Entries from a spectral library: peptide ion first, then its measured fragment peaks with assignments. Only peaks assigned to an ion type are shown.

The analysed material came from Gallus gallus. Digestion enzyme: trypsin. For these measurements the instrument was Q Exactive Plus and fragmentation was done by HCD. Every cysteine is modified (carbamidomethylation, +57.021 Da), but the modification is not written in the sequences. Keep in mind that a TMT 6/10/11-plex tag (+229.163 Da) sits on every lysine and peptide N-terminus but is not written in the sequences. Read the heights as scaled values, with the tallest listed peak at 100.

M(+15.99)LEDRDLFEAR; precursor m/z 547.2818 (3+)
* 102.055 (3) (imm(E))
* 112.087 (5) (imm(R-NH3))
* 120.081 (10) (imm(F))
* 158.092 (9) (y(1)-NH3)
* 175.118 (25) (y(1))
* 229.130 (6) (y(2)-NH3)
* 230.169 (21) (whole tag)
* 246.155 (47) (y(2))
* 426.289 (4) (b(2)-CH4SO)
* 453.741 (21) (y(7)++)
* 511.255 (21) (y(8)++)
* 522.265 (9) (y(4))
* 525.947 (100) (p-CH4SO+++)
* 555.331 (19) (b(3)-CH4SO)
* 601.321 (7) (b(3)-H2O)
* 632.318 (3) (y(10)++)
* 635.350 (10) (y(5))
* 670.361 (8) (b(4)-CH4SO)
* 697.846 (3) (b(9)++)
* 750.370 (7) (y(6))
Est. probability: 99%

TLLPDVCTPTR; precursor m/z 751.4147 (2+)
* 112.087 (6) (imm(R-NH3))
* 133.043 (6) (imm(C(cam)))
* 158.092 (7) (y(1)-NH3)
* 175.118 (35) (y(1))
* 199.107 (8) (internal TP)
* 213.086 (7) (internal PD)
* 230.170 (100) (whole tag)
* 303.223 (16) (a(1))
* 312.155 (6) (internal PDV)
* 331.217 (52) (b(1))
* 356.192 (31) (y(3)-NH3)
* 373.218 (11) (y(3))
* 416.306 (16) (a(2))
* 426.289 (8) (b(2)-H2O)
* 444.301 (85) (b(2))
* 474.264 (7) (y(4))
* 529.392 (14) (a(3))
* 557.385 (84) (b(3))
* 733.364 (100) (y(6))
* 742.413 (11) (p-H2O++)
* 769.462 (60) (b(5))
* 848.385 (6) (y(7))
* 868.524 (12) (b(6))
* 928.413 (6) (y(8)-NH3)
* 945.443 (93) (y(8))
* 1028.563 (13) (b(7))
* 1058.528 (27) (y(9))
* 1129.607 (9) (b(8))
* 1171.615 (24) (y(10))
Est. probability: 99%

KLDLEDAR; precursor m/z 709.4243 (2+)
* 112.087 (2) (imm(R-NH3))
* 157.108 (1) (y(1)-H2O)
* 158.092 (3) (y(1)-NH3)
* 175.119 (14) (y(1))
* 229.129 (5) (y(2)-NH3)
* 230.170 (13) (whole tag)
* 246.155 (100) (y(2))
* 344.155 (1) (y(3)-NH3)
* 361.182 (6) (y(3))
* 529.337 (2) (b(5)++)
* 559.434 (2) (a(1))
* 586.849 (12) (b(6)++)
* 587.427 (7) (b(1))
* 603.309 (20) (y(5))
* 622.362 (4) (b(7)++)
* 700.414 (4) (p-H2O++)
* 700.516 (2) (b(2))
* 700.910 (12) (p-NH3++)
* 718.333 (1) (y(6))
* 815.536 (23) (b(3))
* 831.416 (2) (y(7))
* 928.617 (1) (b(4))
* 1029.671 (2) (a(5))
* 1057.666 (5) (b(5))
* 1172.690 (45) (b(6))
Est. probability: 99%

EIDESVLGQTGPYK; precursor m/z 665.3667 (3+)
* 101.071 (18) (imm(Q))
* 230.170 (88) (whole tag)
* 318.699 (53) (y(3)++)
* 359.211 (16) (b(1))
* 376.275 (100) (y(1))
* 472.298 (15) (b(2))
* 539.335 (39) (y(2))
* 587.320 (42) (b(3))
* 636.392 (87) (y(3))
* 693.411 (91) (y(4))
* 716.366 (44) (b(4))
* 785.387 (54) (b(5)-H2O)
* 794.459 (48) (y(5))
* 803.396 (82) (b(5))
* 874.468 (30) (a(6))
* 884.457 (28) (b(6)-H2O)
* 902.464 (100) (b(6))
* 979.540 (17) (y(7))
* 1015.541 (33) (b(7))
Est. probability: 99%